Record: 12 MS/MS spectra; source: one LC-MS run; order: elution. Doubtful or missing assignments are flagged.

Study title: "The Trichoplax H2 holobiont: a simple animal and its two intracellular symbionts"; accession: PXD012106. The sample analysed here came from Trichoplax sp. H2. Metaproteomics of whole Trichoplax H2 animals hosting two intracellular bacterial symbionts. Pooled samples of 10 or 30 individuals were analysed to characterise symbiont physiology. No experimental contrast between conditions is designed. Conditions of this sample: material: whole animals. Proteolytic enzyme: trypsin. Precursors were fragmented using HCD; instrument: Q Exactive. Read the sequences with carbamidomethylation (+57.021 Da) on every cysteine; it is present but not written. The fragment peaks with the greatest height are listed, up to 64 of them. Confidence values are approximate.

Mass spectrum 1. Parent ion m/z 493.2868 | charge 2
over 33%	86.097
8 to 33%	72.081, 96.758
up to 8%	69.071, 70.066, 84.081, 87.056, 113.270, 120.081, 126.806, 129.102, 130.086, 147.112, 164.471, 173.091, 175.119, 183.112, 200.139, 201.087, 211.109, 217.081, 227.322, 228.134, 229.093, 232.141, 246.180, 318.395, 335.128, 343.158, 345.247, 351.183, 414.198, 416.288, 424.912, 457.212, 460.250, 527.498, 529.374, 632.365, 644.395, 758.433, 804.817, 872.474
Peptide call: INNDIAVVK, moderate, 80%; else LNNDIAVVK, very low, 20%
Ions assigned, assuming the first: imm L/I at 86.097, imm V at 72.081, y(1) at 147.112, b(2) at 228.134, y(4) at 416.288, y(2) at 246.180, b(2)-NH3 at 211.109, a(2) at 200.139, y(1)-NH3 at 130.086, y(1)-H2O at 129.102, imm K-NH3 at 84.081, y(3) at 345.247, y(7) at 758.433, y(8) at 872.474, y(6) at 644.395, y(5) at 529.374, imm N at 87.056, int NDIA at 414.198, int NN at 229.093, b(4) at 457.212, int NDI at 343.158

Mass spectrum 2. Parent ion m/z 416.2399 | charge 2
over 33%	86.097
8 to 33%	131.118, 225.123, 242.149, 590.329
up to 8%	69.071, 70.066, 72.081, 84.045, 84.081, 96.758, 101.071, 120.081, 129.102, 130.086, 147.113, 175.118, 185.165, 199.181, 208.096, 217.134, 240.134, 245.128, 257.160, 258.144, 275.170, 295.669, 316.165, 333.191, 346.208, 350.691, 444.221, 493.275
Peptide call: IQPFAQK, very high, 99%
Ions assigned: imm L/I at 86.097, y(5) at 590.329, b(2)-NH3 at 225.123, b(2) at 242.149, y(3) at 346.208, imm P at 70.066, y(5)^2+ at 295.669, y(1)-H2O at 129.102, int PFA at 316.165, y(2) at 275.170, int PF at 245.128, y(2)-NH3 at 258.144, y(1) at 147.113, y(4) at 493.275, int QPFA at 444.221, y(1)-NH3 at 130.086, imm Q-NH3 at 84.045, imm K-NH3 at 84.081, int PF-CO at 217.134, y(2)-H2O at 257.160, imm Q at 101.071, imm F at 120.081

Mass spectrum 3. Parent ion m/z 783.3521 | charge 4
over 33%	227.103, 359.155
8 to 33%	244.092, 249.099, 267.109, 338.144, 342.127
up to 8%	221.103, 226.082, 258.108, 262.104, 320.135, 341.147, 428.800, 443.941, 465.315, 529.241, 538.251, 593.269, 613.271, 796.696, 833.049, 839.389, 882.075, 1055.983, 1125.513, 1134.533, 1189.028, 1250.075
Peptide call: EHATTAAQQHLVDQM(+15.99)QHSVSGNQQEPEN, low, 60%
Ions assigned: y(3) at 359.155, int EP at 227.103, b(2) at 267.109, b(2)-H2O at 249.099, y(2)-H2O at 244.092, b(3) at 338.144, y(3)-NH3 at 342.127, b(15)^2+ at 839.389, b(3)-H2O at 320.135, y(3)-H2O at 341.147, y(2) at 262.104, b(10)^2+ at 538.251, b(19)-H2O^2+ at 1055.983, b(10)-H2O^2+ at 529.241, int QE at 258.108, b(6)-H2O at 593.269

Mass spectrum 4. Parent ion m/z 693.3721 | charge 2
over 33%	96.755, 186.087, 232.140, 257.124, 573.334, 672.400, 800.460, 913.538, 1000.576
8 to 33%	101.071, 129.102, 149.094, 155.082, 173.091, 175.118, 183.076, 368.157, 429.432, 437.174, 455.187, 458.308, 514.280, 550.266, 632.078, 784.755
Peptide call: EAGQSLQVDLIGR, very high, 99%
Ions assigned: y(9) at 1000.576, y(2) at 232.140, int GQ at 186.087, y(6) at 672.400, y(7) at 800.460, y(8) at 913.538, int AGQ at 257.124, y(5) at 573.334, b(2)-H2O at 183.076, b(5)-H2O at 455.187, a(2) at 173.091, b(4)-H2O at 368.157, y(4) at 458.308, imm Q at 101.071, y(1) at 175.118

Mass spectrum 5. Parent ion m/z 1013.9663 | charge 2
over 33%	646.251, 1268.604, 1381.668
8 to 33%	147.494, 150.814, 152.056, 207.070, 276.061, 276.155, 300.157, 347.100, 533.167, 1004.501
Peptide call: IADCGEITVDQSFSIDKE, low, 60%
Ions assigned: y(11) at 1268.604, b(6) at 646.251, int ADC at 347.100, b(3) at 300.157, y(2) at 276.155

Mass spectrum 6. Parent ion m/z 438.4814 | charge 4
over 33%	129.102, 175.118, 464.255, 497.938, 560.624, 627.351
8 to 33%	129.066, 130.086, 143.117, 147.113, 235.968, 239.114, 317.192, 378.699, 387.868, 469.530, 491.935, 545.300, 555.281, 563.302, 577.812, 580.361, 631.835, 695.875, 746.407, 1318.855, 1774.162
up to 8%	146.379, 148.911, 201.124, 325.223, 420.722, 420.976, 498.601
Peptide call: AGMTHVLREPDRPGSK, very high, 99%
Ions assigned: y(1)-H2O at 129.102, y(12)^3+ at 464.255, y(13)^3+ at 497.938, y(11)^2+ at 627.351, y(15)^3+ at 560.624, y(13)^2+ at 746.407, y(1) at 147.113, y(1)-NH3 at 130.086, y(12)^2+ at 695.875, b(2) at 129.066, y(10)^2+ at 577.812, y(7)^2+ at 378.699, int TH at 239.114, y(15)^4+ 13C at 420.976, y(15)^4+ at 420.722

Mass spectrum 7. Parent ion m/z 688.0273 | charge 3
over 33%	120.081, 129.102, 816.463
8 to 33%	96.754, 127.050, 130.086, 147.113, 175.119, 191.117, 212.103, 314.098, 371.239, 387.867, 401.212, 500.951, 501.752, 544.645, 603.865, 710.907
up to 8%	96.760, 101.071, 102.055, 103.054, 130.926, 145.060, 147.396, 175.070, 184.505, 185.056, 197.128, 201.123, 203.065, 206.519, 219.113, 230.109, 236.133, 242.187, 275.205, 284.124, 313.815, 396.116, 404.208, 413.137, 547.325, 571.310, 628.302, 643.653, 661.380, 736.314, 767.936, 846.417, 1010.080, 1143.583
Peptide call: GSGDNPNVDINILRPEVPR, very high, 99%
Ions assigned: y(14)^2+ at 816.463, y(10)^2+ at 603.865, y(3) at 371.239, y(1) at 175.119, b(2)-H2O at 127.050, y(11)^2+ at 661.380, y(13)^2+ at 767.936, b(16)^2+ at 846.417, y(9)^2+ at 547.325, b(5)-H2O at 413.137, imm E at 102.055, b(2) at 145.060

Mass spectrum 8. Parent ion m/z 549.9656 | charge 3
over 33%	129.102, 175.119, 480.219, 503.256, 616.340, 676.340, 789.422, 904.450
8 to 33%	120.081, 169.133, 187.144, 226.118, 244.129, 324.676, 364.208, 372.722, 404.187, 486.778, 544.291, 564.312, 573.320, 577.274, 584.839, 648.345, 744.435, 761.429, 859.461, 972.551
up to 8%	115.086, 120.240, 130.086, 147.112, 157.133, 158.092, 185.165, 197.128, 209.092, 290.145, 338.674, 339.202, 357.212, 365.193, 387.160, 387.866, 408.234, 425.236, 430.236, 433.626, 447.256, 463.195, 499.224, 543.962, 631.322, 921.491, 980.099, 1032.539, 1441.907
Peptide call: (-17.03)-QPRDPVLDKLVNDR, very high, 99%
Ions assigned: y(4) at 503.256, y(5) at 616.340, b(4) at 480.219, b(6) at 676.340, b(8) at 904.450, y(1) at 175.119, b(7) at 789.422, y(7) at 859.461, y(3) at 404.187, y(6) at 744.435, b(5) at 577.274, y(6)^2+ at 372.722, int DK at 244.129, a(6) at 648.345, y(10)^2+ at 584.839, y(8) at 972.551, b(10)^2+ at 573.320, int PV-CO at 169.133, b(10)-H2O^2+ at 564.312, a(7) at 761.429, precursor-NH3^3+ at 544.291, y(6)-NH3^2+ at 364.208, y(8)^2+ at 486.778, y(7)^2+ at 430.236, int LDK at 357.212, b(2) at 209.092, int PV at 197.128, b(9) at 1032.539, precursor-H2O^3+ at 543.962, int DPVL at 425.236, y(3)-NH3 at 387.160, y(1)-NH3 at 158.092, y(2) at 290.145, b(3) at 365.193, b(6)^2+ at 338.674, b(4)-NH3 at 463.195

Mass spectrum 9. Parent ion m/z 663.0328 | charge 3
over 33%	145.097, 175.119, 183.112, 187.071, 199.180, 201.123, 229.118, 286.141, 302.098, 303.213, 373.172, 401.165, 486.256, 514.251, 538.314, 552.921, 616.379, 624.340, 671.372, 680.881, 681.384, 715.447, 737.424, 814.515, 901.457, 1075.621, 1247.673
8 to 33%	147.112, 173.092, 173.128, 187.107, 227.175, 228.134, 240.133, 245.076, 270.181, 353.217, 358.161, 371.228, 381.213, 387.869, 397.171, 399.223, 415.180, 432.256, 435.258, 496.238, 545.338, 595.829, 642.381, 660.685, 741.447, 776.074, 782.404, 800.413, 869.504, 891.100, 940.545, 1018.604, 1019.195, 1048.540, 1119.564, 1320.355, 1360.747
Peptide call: LDEGVIIGDGGFVVALEKR, very high, 99%
Ions assigned: b(2) at 229.118, y(6) at 715.447, y(5) at 616.379, y(12) at 1247.673, int DEG at 302.098, int II-CO at 199.180, y(13)^2+ 13C at 681.384, y(7) at 814.515, y(12)^2+ at 624.340, a(2) at 201.123, y(2) at 303.213, y(14)^2+ at 737.424, y(13)^2+ at 680.881, y(1) at 175.119, int EGV at 286.141, int DEGV at 401.165, b(5) at 514.251, y(10) at 1075.621, a(5) at 486.256, int EG at 187.071, y(10)^2+ at 538.314, int II at 227.175, b(4) at 415.180, int GVI at 270.181, int LEK-H2O at 353.217, y(3) at 432.256, int DE at 245.076, y(4) at 545.338, int EGVI at 399.223, y(11)^2+ at 595.829, b(4)-H2O at 397.171, b(3) at 358.161, b(5)-H2O at 496.238, int LEK at 371.228, y(13) at 1360.747, y(9) at 1018.604

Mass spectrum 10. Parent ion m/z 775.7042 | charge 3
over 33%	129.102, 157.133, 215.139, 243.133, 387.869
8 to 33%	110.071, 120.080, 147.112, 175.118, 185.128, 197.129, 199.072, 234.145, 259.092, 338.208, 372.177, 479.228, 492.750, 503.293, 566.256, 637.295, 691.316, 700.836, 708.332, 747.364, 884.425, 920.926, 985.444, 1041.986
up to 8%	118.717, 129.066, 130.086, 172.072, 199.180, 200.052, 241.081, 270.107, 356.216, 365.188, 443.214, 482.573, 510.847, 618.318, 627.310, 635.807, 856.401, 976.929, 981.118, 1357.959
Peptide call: ELLEEIARFEEEEAASNMSK, very high, 99%
Ions assigned: a(2) at 215.139, b(2) at 243.133, y(1)-H2O at 129.102, int IA-CO at 157.133, y(2) at 234.145, y(6) at 637.295, imm F at 120.080, y(5) at 566.256, y(7) at 708.332, int IA at 185.128, y(16)^2+ at 920.926, y(17)^2+ at 985.444, b(3)-H2O at 338.208, int EE at 259.092, y(1) at 147.112, y(18)^2+ at 1041.986, y(4) at 479.228, int LEE at 372.177, y(7)-NH3 at 691.316, int EE-H2O at 241.081, y(15)^2+ at 856.401, y(3) at 365.188, y(17)-NH3^2+ at 976.929, b(3) at 356.216, int EEIA at 443.214, y(1)-NH3 at 130.086

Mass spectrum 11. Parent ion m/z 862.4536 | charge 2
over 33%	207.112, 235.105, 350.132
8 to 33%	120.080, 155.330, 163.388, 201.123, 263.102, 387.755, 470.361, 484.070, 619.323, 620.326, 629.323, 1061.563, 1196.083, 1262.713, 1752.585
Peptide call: SFDISLSEIITEELK, high, 90%
Ions assigned: b(3) at 350.132, a(2) at 207.112, b(2) at 235.105, int IS at 201.123, y(9) at 1061.563, imm F at 120.080, y(5) at 619.323, int FD at 263.102

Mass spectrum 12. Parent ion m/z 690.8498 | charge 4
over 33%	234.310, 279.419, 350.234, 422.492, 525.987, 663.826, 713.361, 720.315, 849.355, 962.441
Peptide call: AHM(+15.99)LKTEDIAEAVIFLIEDESNAGK, low, 60%
Ions assigned: b(12)^2+ at 663.826, b(13)^2+ at 713.361, y(8) at 849.355, y(7) at 720.315, y(9) at 962.441